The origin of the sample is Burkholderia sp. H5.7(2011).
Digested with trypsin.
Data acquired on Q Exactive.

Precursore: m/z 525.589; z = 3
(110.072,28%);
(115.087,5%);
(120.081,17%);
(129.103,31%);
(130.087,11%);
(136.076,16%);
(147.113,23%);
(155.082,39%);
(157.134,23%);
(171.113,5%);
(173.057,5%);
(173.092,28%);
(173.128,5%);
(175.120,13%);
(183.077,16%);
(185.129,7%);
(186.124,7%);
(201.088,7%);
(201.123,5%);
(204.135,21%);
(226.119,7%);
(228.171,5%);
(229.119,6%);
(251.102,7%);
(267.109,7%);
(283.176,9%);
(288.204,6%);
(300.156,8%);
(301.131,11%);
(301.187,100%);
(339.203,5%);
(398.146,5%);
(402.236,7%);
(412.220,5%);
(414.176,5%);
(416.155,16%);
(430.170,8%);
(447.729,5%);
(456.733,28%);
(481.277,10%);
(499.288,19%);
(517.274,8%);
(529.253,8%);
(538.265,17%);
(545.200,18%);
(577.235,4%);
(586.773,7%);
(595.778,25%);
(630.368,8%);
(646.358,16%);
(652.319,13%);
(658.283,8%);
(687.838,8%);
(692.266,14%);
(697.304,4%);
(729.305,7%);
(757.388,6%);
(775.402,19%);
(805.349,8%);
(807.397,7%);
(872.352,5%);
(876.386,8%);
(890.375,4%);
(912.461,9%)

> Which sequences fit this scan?
EAALDYHEFPTPGK
Chance of being right: 0.99
Other contenders: none in contention

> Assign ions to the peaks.
y1 (147.113), y2 (204.135), y3 (301.187), y4 (402.236), y5 (499.288), y6 (646.358), y7 (775.402), y8 (912.461), y8²⁺ (456.733), y9²⁺ (538.265), y10²⁺ (595.778), y11²⁺ (652.319), y12²⁺ (687.838), b2 (201.088), y1-H2O (129.103), y1-NH3 (130.087), y2-H2O (186.124), y3-H2O (283.176), y5-H2O (481.277), y7-H2O (757.388), y8-H2O²⁺ (447.729), y10-H2O²⁺ (586.773), b2-H2O (183.077), a2 (173.092), internal PG (155.082), internal AL-CO (157.134), internal AL (185.129), internal LD-CO (201.123), internal LD (229.119), internal HE (267.109), internal ALD (300.156), internal YH (301.131), internal HEF (414.176), internal DYH (416.155), internal YHE (430.170), internal DYHE (545.200), imm H (110.072), imm F (120.081), imm Y (136.076)